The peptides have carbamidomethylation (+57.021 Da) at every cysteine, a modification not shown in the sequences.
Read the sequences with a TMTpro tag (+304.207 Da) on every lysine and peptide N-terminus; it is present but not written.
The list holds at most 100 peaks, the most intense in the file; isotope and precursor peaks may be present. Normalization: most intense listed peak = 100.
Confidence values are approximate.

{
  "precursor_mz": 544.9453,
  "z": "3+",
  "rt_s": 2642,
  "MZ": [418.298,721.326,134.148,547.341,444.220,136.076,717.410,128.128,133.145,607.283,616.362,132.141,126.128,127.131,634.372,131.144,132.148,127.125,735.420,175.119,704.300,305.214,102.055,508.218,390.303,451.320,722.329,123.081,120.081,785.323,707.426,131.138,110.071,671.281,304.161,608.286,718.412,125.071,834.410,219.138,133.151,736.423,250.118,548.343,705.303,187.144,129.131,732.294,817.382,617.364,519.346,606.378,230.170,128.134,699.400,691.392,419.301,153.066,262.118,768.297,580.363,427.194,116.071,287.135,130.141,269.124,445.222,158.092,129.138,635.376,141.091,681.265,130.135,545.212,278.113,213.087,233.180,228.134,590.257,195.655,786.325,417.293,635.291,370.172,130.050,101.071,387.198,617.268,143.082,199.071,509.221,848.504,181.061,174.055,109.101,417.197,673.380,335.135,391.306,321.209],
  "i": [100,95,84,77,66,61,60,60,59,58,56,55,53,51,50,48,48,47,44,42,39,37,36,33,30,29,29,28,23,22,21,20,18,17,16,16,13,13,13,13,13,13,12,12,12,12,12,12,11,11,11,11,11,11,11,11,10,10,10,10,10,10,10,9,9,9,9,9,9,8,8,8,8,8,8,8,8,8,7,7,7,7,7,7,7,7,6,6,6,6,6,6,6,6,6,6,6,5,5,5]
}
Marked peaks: Imm-E 102.06, tag reporter 126.13, tag reporter 127.13, tag reporter 127.13, tag reporter 128.13, tag reporter 128.13, tag reporter 129.13, tag reporter 129.14, tag reporter 130.14, tag reporter 130.14, tag reporter 131.14, tag reporter 131.14, tag reporter 132.14, tag reporter 132.15, tag reporter 133.15, tag reporter 133.15, tag reporter 134.15, Imm-Y 136.08, y1-NH3 158.09, y1 175.12, internal-LN 228.13, internal-NY-CO 250.12, internal-NY 278.11, y2-NH3 287.14, y2 304.16, cleaved tag 305.21, internal-NYG 335.14, y3-CH4SO 387.20, a1 390.30, a1 M+1 391.31, b1 418.30, b1 M+1 419.30, y4-CH4SO 444.22, y4-CH4SO M+1 445.22, y4 508.22, y4 M+1 509.22, a2 519.35, b2 547.34, b2 M+1 548.34, a3 606.38, y5-CH4SO 607.28, y5-CH4SO M+1 608.29, b3-H2O 616.36, b3-H2O M+1 617.36, b3 634.37, b3 M+1 635.38, y5 671.28, a4 707.43, b4-H2O 717.41, b4-H2O M+1 718.41, y6-CH4SO 721.33, y6-CH4SO M+1 722.33, b4 735.42, b4 M+1 736.42, y6-NH3 768.30, y6 785.32, y6 M+1 786.33, y7-CH4SO 834.41, b5 848.50
Call: LESTLNYGM[+15.9949]ER (confidence 99%)
PTMs: oxidation on M9
Molecular formula: C63[13C]7H114N16[15N]2O24S
Theoretical neutral mass: 1631.8150 Da
Precursor mass error: -0.5 ppm
Matched intensity: 80%
Cleavages seen: 9 of 10
Taxon: Homo sapiens
Order not fixed by the main ion series: G8-M9

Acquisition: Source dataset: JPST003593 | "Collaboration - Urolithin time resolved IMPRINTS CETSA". organism=Homo sapiens. The enzyme used for digestion was trypsin. Measured on Q Exactive (HCD).